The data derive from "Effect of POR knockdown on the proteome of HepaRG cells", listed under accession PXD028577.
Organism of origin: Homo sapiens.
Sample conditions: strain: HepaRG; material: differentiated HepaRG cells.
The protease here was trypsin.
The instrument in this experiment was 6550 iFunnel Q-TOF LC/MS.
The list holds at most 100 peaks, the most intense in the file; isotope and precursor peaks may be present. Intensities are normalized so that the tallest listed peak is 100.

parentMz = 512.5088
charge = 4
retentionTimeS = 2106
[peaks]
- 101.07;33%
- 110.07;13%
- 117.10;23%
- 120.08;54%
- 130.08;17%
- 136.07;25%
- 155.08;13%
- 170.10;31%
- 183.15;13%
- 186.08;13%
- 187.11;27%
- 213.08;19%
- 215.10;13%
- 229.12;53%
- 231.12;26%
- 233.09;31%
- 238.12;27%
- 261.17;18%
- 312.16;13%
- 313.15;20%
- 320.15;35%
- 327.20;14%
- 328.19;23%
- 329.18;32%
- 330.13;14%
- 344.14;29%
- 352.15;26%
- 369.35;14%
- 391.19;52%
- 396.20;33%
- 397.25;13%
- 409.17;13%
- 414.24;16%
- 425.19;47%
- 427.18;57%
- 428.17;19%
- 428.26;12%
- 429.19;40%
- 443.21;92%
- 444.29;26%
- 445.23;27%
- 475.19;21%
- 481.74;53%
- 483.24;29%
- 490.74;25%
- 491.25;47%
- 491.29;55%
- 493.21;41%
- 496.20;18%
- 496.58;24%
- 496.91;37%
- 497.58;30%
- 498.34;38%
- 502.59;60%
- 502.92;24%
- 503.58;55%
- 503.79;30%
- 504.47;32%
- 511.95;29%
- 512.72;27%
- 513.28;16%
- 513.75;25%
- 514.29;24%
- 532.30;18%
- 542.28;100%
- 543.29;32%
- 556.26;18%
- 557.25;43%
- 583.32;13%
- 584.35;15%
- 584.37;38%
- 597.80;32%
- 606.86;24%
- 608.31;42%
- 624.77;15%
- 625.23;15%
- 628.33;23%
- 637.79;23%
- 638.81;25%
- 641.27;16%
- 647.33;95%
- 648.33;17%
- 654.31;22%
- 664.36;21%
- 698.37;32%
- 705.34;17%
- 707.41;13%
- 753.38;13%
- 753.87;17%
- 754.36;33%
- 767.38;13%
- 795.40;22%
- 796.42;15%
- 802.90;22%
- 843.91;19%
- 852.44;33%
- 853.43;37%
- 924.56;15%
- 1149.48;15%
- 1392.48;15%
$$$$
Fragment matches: 101.07 (imm. Q) | 110.07 (imm. H) | 130.08 (y1-NH3) | 187.11 (a2) | 215.10 (b2) | 312.16 (int(DVP)) | 328.19 (b3) | 330.13 (int(DVD)) | 344.14 (int(DID)) | 397.25 (y3) | 427.18 (int(DVPD)) | 443.21 (b4) | 481.74 (y8-H2O++) | 490.74 (y8++) | 502.59 (y13+++) | 502.92 (y13+++ isotope) | 514.29 (a5) | 542.28 (b5) | 543.29 (b5 isotope) | 597.80 (y10++) | 638.81 (y11-NH3++) | 647.33 (y11++) | 654.31 (int(PDVDVQ)) | 698.37 (y5) | 753.38 (y13++) | 753.87 (y13++ isotope) | 754.36 (b7) | 795.40 (y6) | 802.90 (y14++) | 852.44 (y7) | 853.43 (b8)
Top candidate: VDIDVPDVDVQGPDWHLK [confident]
Modifications: none; Theoretical neutral mass: 2046.0058 Da; Intensity explained: 37%; Bond coverage: 11 of 17; Protein: Neuroblast differentiation-associated protein AHNAK (AHNAK, Q09666); Organism: Homo sapiens